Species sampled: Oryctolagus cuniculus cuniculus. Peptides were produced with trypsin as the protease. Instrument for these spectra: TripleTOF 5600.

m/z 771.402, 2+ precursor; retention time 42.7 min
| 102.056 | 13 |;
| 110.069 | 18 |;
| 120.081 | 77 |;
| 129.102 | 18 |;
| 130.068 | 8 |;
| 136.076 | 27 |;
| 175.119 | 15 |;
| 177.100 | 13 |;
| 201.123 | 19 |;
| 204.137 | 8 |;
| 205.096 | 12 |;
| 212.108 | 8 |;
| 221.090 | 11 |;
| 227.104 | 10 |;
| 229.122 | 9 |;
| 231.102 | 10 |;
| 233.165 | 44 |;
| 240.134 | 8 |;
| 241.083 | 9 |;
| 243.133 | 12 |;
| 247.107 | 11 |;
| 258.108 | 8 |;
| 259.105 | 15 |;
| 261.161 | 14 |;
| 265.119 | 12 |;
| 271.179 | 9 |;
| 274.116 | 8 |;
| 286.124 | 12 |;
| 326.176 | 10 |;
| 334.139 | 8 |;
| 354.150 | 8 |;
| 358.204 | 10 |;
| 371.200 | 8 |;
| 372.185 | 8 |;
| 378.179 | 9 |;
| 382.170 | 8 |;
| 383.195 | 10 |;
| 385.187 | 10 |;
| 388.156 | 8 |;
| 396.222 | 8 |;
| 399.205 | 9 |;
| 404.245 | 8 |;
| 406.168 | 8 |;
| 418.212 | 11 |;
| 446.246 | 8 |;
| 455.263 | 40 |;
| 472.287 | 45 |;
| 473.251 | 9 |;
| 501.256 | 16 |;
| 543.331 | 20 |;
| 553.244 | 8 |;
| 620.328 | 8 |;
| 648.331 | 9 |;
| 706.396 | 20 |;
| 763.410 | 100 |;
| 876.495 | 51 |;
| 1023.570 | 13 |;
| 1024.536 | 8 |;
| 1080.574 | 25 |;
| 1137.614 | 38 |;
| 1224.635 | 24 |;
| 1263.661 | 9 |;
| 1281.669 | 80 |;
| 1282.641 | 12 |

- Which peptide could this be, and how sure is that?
  FLGSGGFIGYAPSLR
Confidence in the match: 90%
Other possibilities: nothing close

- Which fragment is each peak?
  m/z 175.119: y1 +R
m/z 472.287: y4 +PSL
m/z 543.331: y5 +A
m/z 706.396: y6 +Y
m/z 763.410: y7 +G
m/z 876.495: y8 +I
m/z 1023.570: y9 +F
m/z 1080.574: y10 +G
m/z 1137.614: y11 +G
m/z 1224.635: y12 +S
m/z 1281.669: y13 +G
m/z 261.161: b2 +FL
m/z 271.179: y2-NH3
m/z 358.204: y3-NH3
m/z 455.263: y4-NH3
m/z 1263.661: y13-H2O
m/z 233.165: a2
m/z 201.123: int SL
m/z 205.096: int GF
m/z 259.105: int GSGG
m/z 120.081: immonium F
m/z 136.076: immonium Y

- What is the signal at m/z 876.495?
  At m/z 876.495 the ion is y8, which denotes the last 8 residues (IGYAPSLR), charge 1+.

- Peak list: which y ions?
  y1, y4, y5, y6, y7, y8, y9, y10, y11, y12 and y13.

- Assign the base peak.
  The ion observed at m/z 763.410 is y7. It represents the last 7 residues (GYAPSLR), charge 1+.